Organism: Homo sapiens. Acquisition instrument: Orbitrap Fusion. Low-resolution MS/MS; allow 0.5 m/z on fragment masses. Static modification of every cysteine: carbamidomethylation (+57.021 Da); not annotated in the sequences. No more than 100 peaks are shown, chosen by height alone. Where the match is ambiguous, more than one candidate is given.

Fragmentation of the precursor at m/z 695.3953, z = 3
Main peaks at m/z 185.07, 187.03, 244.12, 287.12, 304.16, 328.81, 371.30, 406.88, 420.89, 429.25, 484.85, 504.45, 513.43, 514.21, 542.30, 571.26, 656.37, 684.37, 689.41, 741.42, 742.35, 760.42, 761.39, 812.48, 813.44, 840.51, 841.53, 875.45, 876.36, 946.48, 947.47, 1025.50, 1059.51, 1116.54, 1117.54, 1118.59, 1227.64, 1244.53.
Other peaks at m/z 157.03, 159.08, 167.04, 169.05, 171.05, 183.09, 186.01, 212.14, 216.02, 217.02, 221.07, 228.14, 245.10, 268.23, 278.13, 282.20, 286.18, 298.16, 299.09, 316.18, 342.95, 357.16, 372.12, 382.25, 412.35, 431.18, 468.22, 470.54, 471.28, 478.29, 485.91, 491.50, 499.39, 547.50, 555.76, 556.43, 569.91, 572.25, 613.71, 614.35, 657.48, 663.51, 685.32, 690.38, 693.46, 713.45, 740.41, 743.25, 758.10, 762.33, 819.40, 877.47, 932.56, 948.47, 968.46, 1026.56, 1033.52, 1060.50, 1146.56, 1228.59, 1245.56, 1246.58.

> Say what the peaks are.
y(1) at 185.07, b(2)-H2O or b(5)++ at 286.18, b(2)-NH3 at 287.12, y(2)-H2O at 298.16, b(2) at 304.16, y(2) at 316.18, b(7)++ at 371.30, b(8)++ at 420.89, y(3) at 429.25, b(9)++ at 484.85, b(10)-H2O++ at 504.45, b(10)++ at 513.43, y(4) at 542.30, b(11)++ at 569.91, b(5) at 571.26, b(5) isotope at 572.25, a(6) at 656.37, b(6) at 684.37, b(6) isotope at 685.32, y(5) at 689.41, y(5) isotope at 690.38, a(7) at 713.45, b(7) at 741.42, b(7) isotope at 742.35, y(6) at 760.42, y(6) isotope at 761.39, b(8) at 840.51, b(8) isotope at 841.53, y(7) at 875.45, y(7) isotope at 876.36, y(8) at 946.48, y(8) isotope at 947.47, b(9) at 968.46, b(10) at 1025.50, b(10) isotope at 1026.56, y(9) at 1059.51, y(9) isotope at 1060.50, y(10) at 1116.54, y(10) isotope at 1117.54, y(11)-NH3 at 1227.64, y(11)-NH3 isotope at 1228.59

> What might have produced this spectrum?
HR[+10.0083]PIGIGVQGLADAFILMR[+10.0083] [0.99]

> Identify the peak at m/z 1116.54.
At m/z 1116.54: y(10), corresponding to the last 10 residues (GLADAFILMR), charge 1+.

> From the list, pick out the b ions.
b2, b5, b6, b7, b8, b9, b10 and b11.